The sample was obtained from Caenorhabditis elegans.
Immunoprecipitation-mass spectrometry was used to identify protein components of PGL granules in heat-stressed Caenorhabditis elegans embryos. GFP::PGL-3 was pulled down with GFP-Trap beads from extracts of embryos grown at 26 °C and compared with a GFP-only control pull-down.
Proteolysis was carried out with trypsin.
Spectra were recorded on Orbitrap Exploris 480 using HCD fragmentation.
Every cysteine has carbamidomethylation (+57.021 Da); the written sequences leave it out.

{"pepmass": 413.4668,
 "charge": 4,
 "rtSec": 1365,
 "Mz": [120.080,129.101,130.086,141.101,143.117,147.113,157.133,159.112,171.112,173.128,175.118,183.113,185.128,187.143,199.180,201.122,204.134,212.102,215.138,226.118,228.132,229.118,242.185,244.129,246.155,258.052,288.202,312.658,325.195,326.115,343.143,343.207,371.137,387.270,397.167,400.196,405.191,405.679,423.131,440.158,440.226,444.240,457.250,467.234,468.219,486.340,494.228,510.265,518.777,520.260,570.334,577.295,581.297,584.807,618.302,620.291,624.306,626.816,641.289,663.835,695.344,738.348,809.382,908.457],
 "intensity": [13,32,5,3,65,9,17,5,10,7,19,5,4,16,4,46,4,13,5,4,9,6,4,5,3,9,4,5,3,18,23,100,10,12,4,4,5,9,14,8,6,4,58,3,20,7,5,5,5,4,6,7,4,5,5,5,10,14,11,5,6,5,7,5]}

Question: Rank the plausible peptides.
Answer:
- GLDLTDKVANPNHEK, probability 99%

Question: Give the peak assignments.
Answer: 129.101 = y1-H2O; 130.086 = y1-NH3; 143.117 = a2; 147.113 = y1; 171.112 = b2; 312.658 = y5(2+); 405.191 = y7(2+); 444.240 = internal TDKV; 457.250 = b9(2+); 510.265 = y9-NH3(2+); 518.777 = y9(2+); 618.302 = y11-NH3(2+); 624.306 = y5; 626.816 = y11(2+); 738.348 = y6; 809.382 = y7; 908.457 = y8